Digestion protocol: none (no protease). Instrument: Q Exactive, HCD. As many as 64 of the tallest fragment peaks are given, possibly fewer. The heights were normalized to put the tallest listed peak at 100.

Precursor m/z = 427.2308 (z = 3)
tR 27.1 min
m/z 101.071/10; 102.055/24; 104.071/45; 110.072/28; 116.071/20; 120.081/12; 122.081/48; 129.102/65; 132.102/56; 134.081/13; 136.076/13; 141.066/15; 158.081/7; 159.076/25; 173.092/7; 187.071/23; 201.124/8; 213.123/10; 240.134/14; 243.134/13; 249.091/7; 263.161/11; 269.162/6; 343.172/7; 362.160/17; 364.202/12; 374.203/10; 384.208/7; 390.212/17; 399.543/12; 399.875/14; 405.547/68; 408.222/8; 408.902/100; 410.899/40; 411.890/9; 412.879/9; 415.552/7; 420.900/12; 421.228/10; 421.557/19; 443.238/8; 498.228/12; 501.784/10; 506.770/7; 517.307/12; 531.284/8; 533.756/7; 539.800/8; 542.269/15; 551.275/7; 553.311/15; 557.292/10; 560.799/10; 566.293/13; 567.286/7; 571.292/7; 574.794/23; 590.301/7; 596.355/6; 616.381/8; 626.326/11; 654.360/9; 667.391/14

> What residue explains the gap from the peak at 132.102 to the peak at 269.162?
They sit 137.060 apart, and that matches histidine (H) (residue mass 137.059).

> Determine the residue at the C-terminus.
Leucine or isoleucine [L/I].

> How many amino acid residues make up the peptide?
The peptide is 11 residues long.

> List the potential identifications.
GERPLTKDNHL
Est. probability: 0.99

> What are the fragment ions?
- 102.055: immonium E
- 110.072: immonium H
- 132.102: y1
- 159.076: a2
- 187.071: b2
- 269.162: y2
- 343.172: b3
- 408.222: y10^3+
- 421.228: parent-H2O^3+
- 421.557: parent-NH3^3+
- 498.228: y4
- 553.311: b5
- 574.794: b10^2+
- 626.326: y5
- 654.360: b6